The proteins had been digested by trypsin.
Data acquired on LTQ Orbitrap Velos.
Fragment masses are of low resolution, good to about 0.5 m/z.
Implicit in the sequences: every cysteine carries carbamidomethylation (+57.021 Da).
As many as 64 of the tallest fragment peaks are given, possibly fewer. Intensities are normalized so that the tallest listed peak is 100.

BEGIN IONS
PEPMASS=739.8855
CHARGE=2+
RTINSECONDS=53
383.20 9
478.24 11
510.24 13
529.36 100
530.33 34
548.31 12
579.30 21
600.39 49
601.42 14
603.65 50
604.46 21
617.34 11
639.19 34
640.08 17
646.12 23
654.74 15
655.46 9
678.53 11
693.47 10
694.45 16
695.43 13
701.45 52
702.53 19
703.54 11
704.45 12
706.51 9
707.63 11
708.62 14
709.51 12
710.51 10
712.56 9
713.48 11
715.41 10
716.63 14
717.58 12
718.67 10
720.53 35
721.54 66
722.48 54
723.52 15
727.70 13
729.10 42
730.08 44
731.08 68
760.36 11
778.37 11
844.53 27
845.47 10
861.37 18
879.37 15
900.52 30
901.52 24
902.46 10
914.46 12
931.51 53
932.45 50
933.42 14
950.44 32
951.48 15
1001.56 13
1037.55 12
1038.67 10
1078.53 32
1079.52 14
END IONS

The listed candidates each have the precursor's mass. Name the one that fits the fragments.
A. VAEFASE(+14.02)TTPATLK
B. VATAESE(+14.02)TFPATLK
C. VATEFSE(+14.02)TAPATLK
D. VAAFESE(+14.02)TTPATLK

The peptide is VATEFSE(+14.02)TAPATLK (C). The matched b and y ions number 4 for A, 5 for B, 12 for C and 4 for D.

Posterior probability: 0.90
Assignments: 383.20 is b4-H2O | 529.36 is y5 | 530.33 is y5 isotope | 548.31 is b5 | 600.39 is y6 | 601.42 is y6 isotope | 617.34 is b6-H2O | 701.45 is y7 | 702.53 is y7 isotope | 731.08 is parent-H2O(2+) | 760.36 is b7-H2O | 778.37 is b7 | 844.53 is y8 | 845.47 is y8 isotope | 861.37 is b8-H2O | 879.37 is b8 | 914.46 is y9-NH3 | 931.51 is y9 | 950.44 is b9 | 951.48 is b9 isotope | 1078.53 is y10 | 1079.52 is y10 isotope